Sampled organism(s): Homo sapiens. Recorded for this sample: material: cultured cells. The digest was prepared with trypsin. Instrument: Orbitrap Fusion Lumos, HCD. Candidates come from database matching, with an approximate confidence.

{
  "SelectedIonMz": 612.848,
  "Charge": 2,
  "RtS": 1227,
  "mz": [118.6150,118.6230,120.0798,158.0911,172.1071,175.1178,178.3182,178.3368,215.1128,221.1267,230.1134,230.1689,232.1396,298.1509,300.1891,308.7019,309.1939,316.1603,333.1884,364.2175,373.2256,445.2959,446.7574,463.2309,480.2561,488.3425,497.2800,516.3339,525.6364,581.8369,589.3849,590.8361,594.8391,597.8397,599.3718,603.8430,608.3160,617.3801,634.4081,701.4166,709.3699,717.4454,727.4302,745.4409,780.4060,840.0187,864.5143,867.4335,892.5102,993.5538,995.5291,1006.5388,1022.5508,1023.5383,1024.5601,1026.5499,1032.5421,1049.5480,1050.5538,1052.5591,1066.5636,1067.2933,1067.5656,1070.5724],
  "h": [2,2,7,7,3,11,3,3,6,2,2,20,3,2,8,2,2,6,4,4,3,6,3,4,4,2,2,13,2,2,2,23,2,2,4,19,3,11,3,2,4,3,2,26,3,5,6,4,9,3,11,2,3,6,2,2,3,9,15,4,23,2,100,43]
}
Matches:
1) (+229.16)-KSATQFTGR, 80%
2) K(+229.16)SATQFTGR, 20%
Same sequence; the site is what is uncertain.
Neutral mass: 1223.681 Da
Identified fragments, assuming the first: 120.0798 -> immonium F | 158.0911 -> y1-NH3 | 175.1178 -> y1 | 215.1128 -> y2-NH3 | 230.1689 -> whole tag | 232.1396 -> y2 | 300.1891 -> b4-H2O^2 | 309.1939 -> b4^2 | 316.1603 -> y3-NH3 | 333.1884 -> y3 | 364.2175 -> b5-H2O^2 | 373.2256 -> b5^2 | 445.2959 -> b2 | 446.7574 -> b6^2 | 463.2309 -> y4-NH3 | 480.2561 -> y4 | 488.3425 -> a3 | 497.2800 -> b7^2 | 516.3339 -> b3 | 589.3849 -> a4 | 599.3718 -> b4-H2O | 603.8430 -> parent-H2O^2 | 608.3160 -> y5 | 617.3801 -> b4 | 709.3699 -> y6 | 717.4454 -> a5 | 727.4302 -> b5-H2O | 745.4409 -> b5 | 780.4060 -> y7 | 864.5143 -> a6 | 867.4335 -> y8 | 892.5102 -> b6 | 993.5538 -> b7